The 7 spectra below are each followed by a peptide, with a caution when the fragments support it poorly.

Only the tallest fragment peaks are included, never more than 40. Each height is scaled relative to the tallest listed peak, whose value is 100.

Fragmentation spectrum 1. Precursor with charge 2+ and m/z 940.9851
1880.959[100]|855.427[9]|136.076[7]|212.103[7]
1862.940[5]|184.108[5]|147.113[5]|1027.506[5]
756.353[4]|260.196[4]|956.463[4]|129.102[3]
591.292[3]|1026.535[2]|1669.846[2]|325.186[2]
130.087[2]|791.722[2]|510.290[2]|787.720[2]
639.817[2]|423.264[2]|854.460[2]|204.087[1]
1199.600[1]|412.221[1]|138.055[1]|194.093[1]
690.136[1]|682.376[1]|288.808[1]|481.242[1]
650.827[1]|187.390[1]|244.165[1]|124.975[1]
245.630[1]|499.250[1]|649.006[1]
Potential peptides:
1) QT(-h2o)LSSQEVTATATASYLK, probability 85%
2) none of these, probability 15%
Identified fragments:
* 147.113 = y1+
* 260.196 = y2+
* 423.264 = y3+
* 510.290 = y4+
* 682.376 = y6+
* 854.460 = y8+
* 1026.535 = y10+
* 1669.846 = y16+
* 212.103 = b2+
* 325.186 = b3+
* 412.221 = b4+
* 499.250 = b5+
* 756.353 = b7+
* 855.427 = b8+
* 956.463 = b9+
* 1027.506 = b10+
* 1199.600 = b12+
* 129.102 = y1-H2O+
* 130.087 = y1-NH3+
* 194.093 = b2-H2O+
* 481.242 = b5-H2O+
* 184.108 = a2+
* 1880.959 = precursor+
* 136.076 = Imm-Y

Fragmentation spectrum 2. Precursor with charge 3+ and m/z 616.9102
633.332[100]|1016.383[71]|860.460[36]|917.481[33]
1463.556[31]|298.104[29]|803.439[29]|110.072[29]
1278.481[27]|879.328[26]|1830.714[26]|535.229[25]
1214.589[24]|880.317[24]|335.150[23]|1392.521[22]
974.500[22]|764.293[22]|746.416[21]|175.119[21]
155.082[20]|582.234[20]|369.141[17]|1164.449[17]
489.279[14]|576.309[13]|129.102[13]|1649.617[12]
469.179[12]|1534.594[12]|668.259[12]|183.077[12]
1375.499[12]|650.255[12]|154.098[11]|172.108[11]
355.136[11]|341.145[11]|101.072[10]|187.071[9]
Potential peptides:
1) QADAANN(deam)FHDNDAEC(cam)R, probability 80%
2) QADAAN(deam)NFHDNDAEC(cam)R, probability 15%
Same sequence; the site is what is uncertain.
Identified fragments (best match):
* 175.119 = y1+
* 335.150 = y2+
* 535.229 = y4+
* 650.255 = y5+
* 764.293 = y6+
* 879.328 = y7+
* 1016.383 = y8+
* 582.234 = y9++
* 1278.481 = y10+
* 1392.521 = y11+
* 1463.556 = y12+
* 1534.594 = y13+
* 1649.617 = y14+
* 1375.499 = y11-NH3+
* 183.077 = b2-NH3+
* 298.104 = b3-NH3+
* 369.141 = b4-NH3+
* 668.259 = b7-H2O+
* 101.072 = a1+
* 172.108 = a2+
* 187.071 = AD internal
* 110.072 = Imm-H

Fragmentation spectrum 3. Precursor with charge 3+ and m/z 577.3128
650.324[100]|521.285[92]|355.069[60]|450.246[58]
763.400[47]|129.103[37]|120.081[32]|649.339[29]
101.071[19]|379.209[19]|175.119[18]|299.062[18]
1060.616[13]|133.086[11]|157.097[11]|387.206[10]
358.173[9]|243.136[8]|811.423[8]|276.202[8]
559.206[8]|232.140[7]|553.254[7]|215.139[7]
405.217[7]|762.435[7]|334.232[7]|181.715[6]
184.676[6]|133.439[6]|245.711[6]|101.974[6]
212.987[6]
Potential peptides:
1) GVQGNDVIALLQ(deam)AAFGR, probability 98%
Identified fragments:
* 175.119 = y1+
* 232.140 = y2+
* 379.209 = y3+
* 450.246 = y4+
* 521.285 = y5+
* 650.324 = y6+
* 1060.616 = y10+
* 157.097 = b2+
* 129.103 = a2+
* 215.139 = LQ(deam)-CO internal
* 243.136 = LQ(deam) internal
* 101.071 = Imm-Q
* 120.081 = Imm-F

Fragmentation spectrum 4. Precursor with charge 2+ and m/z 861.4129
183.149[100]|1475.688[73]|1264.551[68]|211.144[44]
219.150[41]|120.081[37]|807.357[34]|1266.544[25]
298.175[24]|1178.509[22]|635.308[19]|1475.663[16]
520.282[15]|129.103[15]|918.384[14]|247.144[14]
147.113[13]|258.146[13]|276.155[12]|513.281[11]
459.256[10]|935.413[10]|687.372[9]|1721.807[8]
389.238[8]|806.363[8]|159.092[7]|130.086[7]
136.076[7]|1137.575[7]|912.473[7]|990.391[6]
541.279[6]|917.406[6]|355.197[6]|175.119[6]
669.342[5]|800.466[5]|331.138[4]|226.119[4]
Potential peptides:
1) FVPISGWQGDN(deam)MIEK, probability 99%
Identified fragments:
* 147.113 = y1+
* 276.155 = y2+
* 389.238 = y3+
* 520.282 = y4+
* 635.308 = y5+
* 807.357 = y7+
* 935.413 = y8+
* 1178.509 = y10+
* 1475.688 = y13+
* 247.144 = b2+
* 129.103 = y1-H2O+
* 130.086 = y1-NH3+
* 258.146 = y2-H2O+
* 917.406 = y8-H2O+
* 918.384 = y8-NH3+
* 219.150 = a2+
* 183.149 = PI-CO internal
* 211.144 = PI internal
* 298.175 = PIS internal
* 331.138 = SGW internal
* 355.197 = PISG internal
* 541.279 = PISGW internal
* 120.081 = Imm-F
* 159.092 = Imm-W

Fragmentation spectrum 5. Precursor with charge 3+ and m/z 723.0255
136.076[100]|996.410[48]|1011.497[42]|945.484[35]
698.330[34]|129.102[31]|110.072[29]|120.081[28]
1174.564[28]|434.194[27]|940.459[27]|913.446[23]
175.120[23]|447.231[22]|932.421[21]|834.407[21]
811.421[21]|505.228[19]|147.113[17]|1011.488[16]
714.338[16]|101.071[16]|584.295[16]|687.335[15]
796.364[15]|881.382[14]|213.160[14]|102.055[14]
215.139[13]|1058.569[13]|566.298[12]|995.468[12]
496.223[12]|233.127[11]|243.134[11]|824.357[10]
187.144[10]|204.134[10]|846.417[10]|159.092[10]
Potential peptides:
1) ATITKDDTVLLN(deam)GGGDVAM(ox)MK, probability 45%
2) ATITKDDTVLLN(deam)GGGDVAMM(ox)K, probability 45%
Same sequence; the site is what is uncertain.
Identified fragments (best match):
* 147.113 = y1+
* 496.223 = y4+
* 824.357 = y8+
* 881.382 = y9+
* 996.410 = y10+
* 846.417 = b8+
* 945.484 = b9+
* 1058.569 = b10+
* 129.102 = y1-H2O+

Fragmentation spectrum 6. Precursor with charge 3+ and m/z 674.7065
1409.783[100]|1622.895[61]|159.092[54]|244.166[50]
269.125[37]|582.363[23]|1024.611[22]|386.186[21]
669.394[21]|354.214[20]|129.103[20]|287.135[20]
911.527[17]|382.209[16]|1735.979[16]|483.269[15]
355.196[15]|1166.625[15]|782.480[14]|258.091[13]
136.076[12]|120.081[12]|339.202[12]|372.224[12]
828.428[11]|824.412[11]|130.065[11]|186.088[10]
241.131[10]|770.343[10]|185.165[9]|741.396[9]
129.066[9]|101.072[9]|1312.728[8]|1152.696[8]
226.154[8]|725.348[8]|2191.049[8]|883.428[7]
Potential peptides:
1) AGGTIGGVPC(cam)KLQ(deam)LSPIQPK, probability 99%
Identified fragments:
* 244.166 = y2+
* 372.224 = y3+
* 582.363 = y5+
* 669.394 = y6+
* 782.480 = y7+
* 911.527 = y8+
* 1024.611 = y9+
* 1152.696 = y10+
* 1312.728 = y11+
* 1409.783 = y12+
* 1622.895 = y15+
* 1735.979 = y16+
* 129.066 = b2+
* 186.088 = b3+
* 287.135 = b4+
* 129.103 = y1-H2O+
* 226.154 = y2-H2O+
* 354.214 = y3-H2O+
* 355.196 = y3-NH3+
* 269.125 = b4-H2O+
* 382.209 = b5-H2O+
* 101.072 = a2+
* 258.091 = PC(cam) internal
* 339.202 = PIQ internal
* 386.186 = PC(cam)K internal
* 741.396 = PC(cam)KLQ(deam)L internal

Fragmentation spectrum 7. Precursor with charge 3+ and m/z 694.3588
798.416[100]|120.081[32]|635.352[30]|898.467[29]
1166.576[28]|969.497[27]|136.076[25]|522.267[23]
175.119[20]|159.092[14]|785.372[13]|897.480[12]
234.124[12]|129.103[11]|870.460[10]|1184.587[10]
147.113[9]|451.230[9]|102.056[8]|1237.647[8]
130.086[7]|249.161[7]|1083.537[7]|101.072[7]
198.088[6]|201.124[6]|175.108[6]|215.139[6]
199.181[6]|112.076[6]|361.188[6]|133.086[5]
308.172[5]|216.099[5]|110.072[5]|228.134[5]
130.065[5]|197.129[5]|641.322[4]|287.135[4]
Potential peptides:
1) LH(cam)WFSGIANTVYIAFER, probability 70%
2) (cam)-LHWFSGIANTVYIAFER, probability 5%
3) none of these, probability 25%
Same sequence; the site is what is uncertain.
Identified fragments (best match):
* 175.119 = y1+
* 451.230 = y3+
* 522.267 = y4+
* 635.352 = y5+
* 798.416 = y6+
* 897.480 = y7+
* 308.172 = b2+
* 641.322 = b4+
* 785.372 = b6+
* 898.467 = b7+
* 969.497 = b8+
* 1083.537 = b9+
* 1184.587 = b10+
* 287.135 = y2-NH3+
* 1166.576 = b10-H2O+
* 870.460 = a7+
* 198.088 = NT-H2O internal
* 201.124 = TV internal
* 216.099 = NT internal
* 102.056 = Imm-E
* 110.072 = Imm-H
* 120.081 = Imm-F
* 136.076 = Imm-Y
* 159.092 = Imm-W

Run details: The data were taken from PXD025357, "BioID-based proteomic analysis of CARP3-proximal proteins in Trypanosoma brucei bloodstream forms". The biological source of the sample is Trypanosoma brucei. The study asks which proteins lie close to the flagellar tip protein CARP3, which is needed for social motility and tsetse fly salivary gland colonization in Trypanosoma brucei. Cleavage enzyme: trypsin. Analysis was carried out on Q Exactive. Note that fragments of known charge are reported as if singly charged.